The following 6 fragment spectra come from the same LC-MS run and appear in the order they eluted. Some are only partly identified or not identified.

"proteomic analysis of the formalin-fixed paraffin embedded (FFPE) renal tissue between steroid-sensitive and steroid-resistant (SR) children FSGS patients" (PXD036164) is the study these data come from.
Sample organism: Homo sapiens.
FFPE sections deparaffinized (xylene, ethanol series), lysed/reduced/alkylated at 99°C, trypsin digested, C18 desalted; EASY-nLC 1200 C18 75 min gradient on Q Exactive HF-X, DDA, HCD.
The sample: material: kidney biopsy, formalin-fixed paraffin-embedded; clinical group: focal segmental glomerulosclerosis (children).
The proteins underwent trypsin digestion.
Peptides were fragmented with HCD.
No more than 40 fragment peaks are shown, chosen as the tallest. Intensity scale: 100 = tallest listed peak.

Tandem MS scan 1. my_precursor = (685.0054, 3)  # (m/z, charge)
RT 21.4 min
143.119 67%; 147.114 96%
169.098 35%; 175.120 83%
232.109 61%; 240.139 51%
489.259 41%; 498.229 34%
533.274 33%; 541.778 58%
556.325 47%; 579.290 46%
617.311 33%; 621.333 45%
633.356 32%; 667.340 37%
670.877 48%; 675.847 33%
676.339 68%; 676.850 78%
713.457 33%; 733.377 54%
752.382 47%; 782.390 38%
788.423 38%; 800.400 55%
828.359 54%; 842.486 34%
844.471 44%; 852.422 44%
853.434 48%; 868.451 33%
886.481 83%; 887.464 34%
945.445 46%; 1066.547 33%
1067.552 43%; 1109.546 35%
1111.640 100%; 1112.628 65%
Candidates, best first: {"K[Methyl]DHGDVSNQLYAC[Carbamidomethyl]YAIGK": "35%"}
Labelled peaks: 147.114 y1, 240.139 b2-H2O, 945.445 y8, 782.390 y7, 498.229 b9²⁺

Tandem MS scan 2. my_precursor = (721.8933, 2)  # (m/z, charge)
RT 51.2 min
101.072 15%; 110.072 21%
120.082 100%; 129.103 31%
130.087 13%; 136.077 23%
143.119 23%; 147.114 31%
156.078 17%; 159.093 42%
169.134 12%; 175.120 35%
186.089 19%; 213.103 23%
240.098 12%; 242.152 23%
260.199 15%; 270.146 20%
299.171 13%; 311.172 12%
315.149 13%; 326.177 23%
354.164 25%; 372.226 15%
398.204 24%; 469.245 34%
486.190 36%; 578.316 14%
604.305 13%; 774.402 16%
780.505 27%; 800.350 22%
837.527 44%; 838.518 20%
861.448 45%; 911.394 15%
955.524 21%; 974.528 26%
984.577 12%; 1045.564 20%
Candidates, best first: {"[Formyl]-QLQALSSELAQAR": "90%"}
Share of listed intensity explained: 28%; Cleavages seen: 6 of 12; Protein match: Radixin (RDX, P35241)
Labelled peaks: 861.448 y8, 175.120 y1, 469.245 b4, 974.528 y9, 398.204 b3, 242.152 a2, 1045.564 y10, 270.146 b2, 774.402 y7, 101.072 imm Q, 578.316 y11-H2O²⁺

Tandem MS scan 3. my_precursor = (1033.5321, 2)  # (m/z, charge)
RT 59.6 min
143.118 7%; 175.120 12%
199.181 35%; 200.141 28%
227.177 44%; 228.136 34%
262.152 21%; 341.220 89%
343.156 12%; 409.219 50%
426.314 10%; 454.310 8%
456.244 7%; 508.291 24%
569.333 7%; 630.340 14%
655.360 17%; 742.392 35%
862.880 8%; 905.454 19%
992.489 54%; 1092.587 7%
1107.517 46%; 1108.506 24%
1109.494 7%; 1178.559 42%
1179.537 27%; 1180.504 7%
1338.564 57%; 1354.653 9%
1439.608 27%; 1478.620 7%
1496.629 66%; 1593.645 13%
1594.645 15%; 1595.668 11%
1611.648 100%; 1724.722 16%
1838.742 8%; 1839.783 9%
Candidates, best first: no reliable match

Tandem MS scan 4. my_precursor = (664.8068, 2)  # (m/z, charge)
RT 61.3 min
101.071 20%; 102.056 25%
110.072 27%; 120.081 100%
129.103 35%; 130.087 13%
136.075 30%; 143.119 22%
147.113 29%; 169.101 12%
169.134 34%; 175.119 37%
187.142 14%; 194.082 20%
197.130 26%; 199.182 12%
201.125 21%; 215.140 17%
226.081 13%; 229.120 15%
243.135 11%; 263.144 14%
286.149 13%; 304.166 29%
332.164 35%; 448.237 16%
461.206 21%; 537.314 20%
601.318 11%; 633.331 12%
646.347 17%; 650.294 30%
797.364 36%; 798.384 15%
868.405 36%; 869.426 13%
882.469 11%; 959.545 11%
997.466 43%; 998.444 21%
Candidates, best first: {"[Formyl]-FGVEAFSDC[Carbamidomethyl]LR": "85%"}
Share of listed intensity explained: 44%; Cleavages seen: 6 of 10; Protein match: D-beta-hydroxybutyrate dehydrogenase, mitochondrial (BDH1, Q02338)
Labelled peaks: 120.081 imm F, 997.466 y8, 175.119 y1, 797.364 y6, 868.405 y7, 332.164 b3, 650.294 y5, 304.166 a3, 102.056 imm E, 461.206 b4, 448.237 y3

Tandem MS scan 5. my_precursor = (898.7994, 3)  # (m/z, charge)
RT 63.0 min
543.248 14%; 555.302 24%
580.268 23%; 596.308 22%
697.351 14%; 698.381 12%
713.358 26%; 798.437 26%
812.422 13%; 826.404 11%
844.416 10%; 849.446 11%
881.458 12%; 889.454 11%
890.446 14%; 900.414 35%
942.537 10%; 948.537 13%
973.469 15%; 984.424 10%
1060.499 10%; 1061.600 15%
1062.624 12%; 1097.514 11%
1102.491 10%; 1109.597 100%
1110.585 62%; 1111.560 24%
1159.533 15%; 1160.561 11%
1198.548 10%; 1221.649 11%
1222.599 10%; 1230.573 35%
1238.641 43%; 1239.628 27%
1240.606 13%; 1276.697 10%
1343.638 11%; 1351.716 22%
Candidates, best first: {"[Carbamidomethyl]-LPDNVTFEEGALIEPLSVGIHAC[Carbamidomethyl]R": "75%"}
Labelled peaks: 1109.597 y10, 1238.641 y11, 1230.573 b11, 713.358 y6, 555.302 y10²⁺, 1351.716 y12, 596.308 b5, 973.469 b8, 1159.533 b10, 697.351 b6, 543.248 y4, 812.422 y7, 881.458 y8-H2O, 1343.638 b12, 826.404 b7-H2O, 844.416 b7

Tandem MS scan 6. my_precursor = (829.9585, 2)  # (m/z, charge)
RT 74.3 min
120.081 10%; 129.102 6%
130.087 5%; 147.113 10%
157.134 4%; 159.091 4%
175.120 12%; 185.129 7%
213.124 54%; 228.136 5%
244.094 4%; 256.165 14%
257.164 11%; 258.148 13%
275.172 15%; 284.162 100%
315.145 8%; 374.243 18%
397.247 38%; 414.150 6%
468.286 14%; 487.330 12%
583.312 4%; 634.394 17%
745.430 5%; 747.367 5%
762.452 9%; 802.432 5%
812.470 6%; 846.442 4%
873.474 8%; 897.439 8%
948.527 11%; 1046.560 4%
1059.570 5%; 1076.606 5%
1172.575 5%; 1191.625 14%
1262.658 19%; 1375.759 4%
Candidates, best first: {"[Formyl]-LAALADQWQFLVQK": "90%"}
Share of listed intensity explained: 89%; Cleavages seen: 12 of 13; Protein match: Spectrin alpha chain, non-erythrocytic 1 (SPTAN1, Q13813)
Labelled peaks: 284.162 b3, 213.124 b2, 397.247 b4, 1262.658 y10, 374.243 y3, 634.394 y5, 275.172 y2, 256.165 a3, 468.286 b5, 1191.625 y9, 258.148 y2-NH3, 487.330 y4, 257.164 y2-H2O, 948.527 y7, 120.081 imm F, 147.113 y1, 762.452 y6, 897.439 b8, 315.145 internal QW, 185.129 a2, 129.102 y1-H2O, 1172.575 b10, 1076.606 y8, 745.430 y6-NH3, 130.087 y1-NH3, 228.136 internal VQ, 1059.570 y8-NH3, 1375.759 y11, 159.091 imm W, 583.312 b6, 244.094 internal DQ